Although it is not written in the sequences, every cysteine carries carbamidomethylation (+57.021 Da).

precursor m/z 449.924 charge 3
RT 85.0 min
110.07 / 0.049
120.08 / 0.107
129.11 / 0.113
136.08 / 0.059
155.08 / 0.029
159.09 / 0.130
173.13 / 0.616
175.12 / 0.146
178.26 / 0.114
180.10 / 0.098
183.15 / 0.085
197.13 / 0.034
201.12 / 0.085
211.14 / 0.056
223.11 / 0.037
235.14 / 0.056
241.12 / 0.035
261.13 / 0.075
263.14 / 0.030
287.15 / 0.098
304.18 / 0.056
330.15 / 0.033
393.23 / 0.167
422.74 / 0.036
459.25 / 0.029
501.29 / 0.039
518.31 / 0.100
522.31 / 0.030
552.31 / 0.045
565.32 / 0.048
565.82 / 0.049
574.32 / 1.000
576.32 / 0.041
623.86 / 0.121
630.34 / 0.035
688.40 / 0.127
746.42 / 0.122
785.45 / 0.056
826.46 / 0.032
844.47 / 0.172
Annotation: 175.12 (y1+); 518.31 (y4+); 844.47 (y7+); 422.74 (y7++); 574.32 (y9++); 623.86 (y10++); 201.12 (b2+); 304.18 (y2-H2O+); 826.46 (y7-H2O+); 565.32 (y9-H2O++); 565.82 (y9-NH3++); 173.13 (a2+); 197.13 (internal-PV); 120.08 (imm F)
Likeliest peptide: TVFRPQTPVFR (prob. 0.99)
Modifications: none
Formula: C63H98N18O15
Calculated mass: 1346.7459 Da
Share of listed intensity explained: 59%
Backbone bonds with an ion: 5 of 10
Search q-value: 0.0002
Source protein: Riboflavin biosynthesis protein (ribF, Q2KBZ4)
Organism: Rhizobium etli
Observed mass: 1346.750 Da
Residues whose order the peaks leave open: F3-R4, P5-T7, P8-F10

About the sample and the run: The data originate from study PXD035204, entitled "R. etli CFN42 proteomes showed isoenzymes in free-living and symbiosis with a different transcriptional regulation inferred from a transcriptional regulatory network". Species of origin: Rhizobium etli CFN 42. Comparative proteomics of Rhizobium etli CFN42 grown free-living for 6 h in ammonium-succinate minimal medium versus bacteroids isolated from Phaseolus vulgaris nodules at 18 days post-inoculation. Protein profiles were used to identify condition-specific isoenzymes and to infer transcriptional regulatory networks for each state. Experimental condition: strain: CFN42; material: bacteroids from root nodules; setting: symbiosis with Phaseolus vulgaris; time: 18 days post-inoculation. Protease: trypsin. Spectra were recorded on LTQ using HCD fragmentation.